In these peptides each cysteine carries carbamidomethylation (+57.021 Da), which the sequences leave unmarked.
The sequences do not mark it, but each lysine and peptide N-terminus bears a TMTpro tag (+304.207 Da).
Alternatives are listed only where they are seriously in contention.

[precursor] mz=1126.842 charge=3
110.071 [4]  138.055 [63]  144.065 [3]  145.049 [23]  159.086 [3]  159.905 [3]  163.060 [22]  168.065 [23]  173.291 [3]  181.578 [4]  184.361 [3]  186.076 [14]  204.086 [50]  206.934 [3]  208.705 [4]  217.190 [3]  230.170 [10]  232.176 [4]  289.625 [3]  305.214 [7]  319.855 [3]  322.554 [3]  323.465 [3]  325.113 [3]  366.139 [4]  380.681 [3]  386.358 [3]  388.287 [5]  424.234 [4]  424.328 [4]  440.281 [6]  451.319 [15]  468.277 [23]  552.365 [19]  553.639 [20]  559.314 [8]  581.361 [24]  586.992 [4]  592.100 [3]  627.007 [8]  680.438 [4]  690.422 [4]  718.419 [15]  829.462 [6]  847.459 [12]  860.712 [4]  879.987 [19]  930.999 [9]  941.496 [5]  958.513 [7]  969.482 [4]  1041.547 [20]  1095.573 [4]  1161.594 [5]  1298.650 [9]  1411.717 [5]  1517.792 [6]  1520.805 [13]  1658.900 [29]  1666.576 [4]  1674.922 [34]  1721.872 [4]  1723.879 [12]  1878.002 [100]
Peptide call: YIHEN(HexNAc2Hex8)YTK, probability 90%
Formula: C129[13C]14H226N16[15N]4O71
Calculated mass: 3377.5040 Da
Matched intensity: 46%
Assigned peaks:
110.071 [4] [imm. H]  138.055 [63] [HexNAc fragment oxonium]  144.065 [3] [HexNAc fragment oxonium]  145.049 [23] [none]  159.086 [3] [none]  159.905 [3] [none]  163.060 [22] [none]  168.065 [23] [HexNAc-2H2O oxonium]  173.291 [3] [none]  181.578 [4] [none]  184.361 [3] [none]  186.076 [14] [HexNAc-H2O oxonium]  204.086 [50] [HexNAc oxonium]  206.934 [3] [none]  208.705 [4] [none]  217.190 [3] [none]  230.170 [10] [none]  232.176 [4] [none]  289.625 [3] [none]  305.214 [7] [tag ion]  319.855 [3] [none]  322.554 [3] [none]  323.465 [3] [none]  325.113 [3] [none]  366.139 [4] [HexHexNAc oxonium]  380.681 [3] [none]  386.358 [3] [none]  388.287 [5] [none]  424.234 [4] [b4^2]  424.328 [4] [none]  440.281 [6] [a1]  451.319 [15] [y1]  468.277 [23] [b1]  552.365 [19] [y2]  553.639 [20] [none]  559.314 [8] [Y0^3]  581.361 [24] [b2]  586.992 [4] [none]  592.100 [3] [none]  627.007 [8] [Y1^3]  680.438 [4] [none]  690.422 [4] [a3]  718.419 [15] [b3]  829.462 [6] [none]  847.459 [12] [b4]  860.712 [4] [none]  879.987 [19] [none]  930.999 [9] [none]  941.496 [5] [y5-NH3]  958.513 [7] [y5]  969.482 [4] [none]  1041.547 [20] [Y2^2]  1095.573 [4] [y6]  1161.594 [5] [none]  1298.650 [9] [none]  1411.717 [5] [none]  1517.792 [6] [none]  1520.805 [13] [none]  1658.900 [29] [none]  1666.576 [4] [none]  1674.922 [34] [none]  1721.872 [4] [none]  1723.879 [12] [none]  1878.002 [100] [none]

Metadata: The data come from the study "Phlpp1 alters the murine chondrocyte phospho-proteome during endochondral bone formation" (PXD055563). Taxon: Mus musculus. Sample details: material: chondrocytes; extract: total protein (unenriched); fraction: 03. The protein sample was treated with trypsin for digestion. Instrument: Orbitrap Fusion Lumos.